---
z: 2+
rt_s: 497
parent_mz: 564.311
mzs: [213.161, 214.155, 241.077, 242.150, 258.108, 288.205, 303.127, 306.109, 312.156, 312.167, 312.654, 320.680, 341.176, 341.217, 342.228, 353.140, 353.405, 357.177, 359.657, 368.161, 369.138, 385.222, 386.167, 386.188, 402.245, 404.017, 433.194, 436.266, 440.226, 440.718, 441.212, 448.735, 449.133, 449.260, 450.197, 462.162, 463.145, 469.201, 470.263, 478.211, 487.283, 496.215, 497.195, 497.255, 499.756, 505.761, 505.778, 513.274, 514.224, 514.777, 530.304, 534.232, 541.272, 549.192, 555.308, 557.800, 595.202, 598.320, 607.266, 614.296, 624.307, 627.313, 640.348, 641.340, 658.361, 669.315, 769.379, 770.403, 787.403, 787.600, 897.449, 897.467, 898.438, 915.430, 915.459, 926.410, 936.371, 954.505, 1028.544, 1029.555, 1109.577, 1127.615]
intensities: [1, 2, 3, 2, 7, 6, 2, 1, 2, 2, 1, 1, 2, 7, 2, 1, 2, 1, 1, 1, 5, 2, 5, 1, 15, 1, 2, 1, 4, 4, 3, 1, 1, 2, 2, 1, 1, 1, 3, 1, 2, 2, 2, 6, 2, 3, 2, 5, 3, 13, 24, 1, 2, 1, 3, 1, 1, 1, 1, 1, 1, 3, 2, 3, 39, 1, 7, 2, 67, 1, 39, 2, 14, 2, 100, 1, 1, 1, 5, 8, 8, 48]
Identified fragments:
288.21	y2
402.25	y3
530.30	y4
658.36	y5
787.40	y6
915.46	y7
1028.54	y8
514.78	y8++
213.16	b2
341.22	b3
470.26	b4
598.32	b5
385.22	y3-NH3
513.27	y4-NH3
641.34	y5-NH3
897.45	y7-H2O
898.44	y7-NH3
555.31	parent-H2O++
1127.62	parent
214.16	int IQ-CO
242.15	int IQ
258.11	int QE
386.17	int QEQ
514.22	int QEQQ
Candidate: VIQEQQNLR
Confidence: 99%
Lower-ranked matches: none in contention
Mods: none
Molecular formula: C47H82N16O16
Calculated mass: 1126.6095 Da
Explained intensity: 77%
Cleavages seen: 7 of 8
Protein match: UPF0768 protein YBL029C-A (YBL029C-A, Q3E756)
Protein positions: 81-89
Observed mass: 1126.607 Da
Order taken from the database: L8-R9

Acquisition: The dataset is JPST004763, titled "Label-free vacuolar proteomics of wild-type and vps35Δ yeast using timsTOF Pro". Sample organism: Saccharomyces cerevisiae. Conditions of this sample: strain: BY4741; material: isolated vacuoles; genotype: wild type; time: stationary phase. Digestion of the proteins employed trypsin. The instrument used was timsTOF Pro.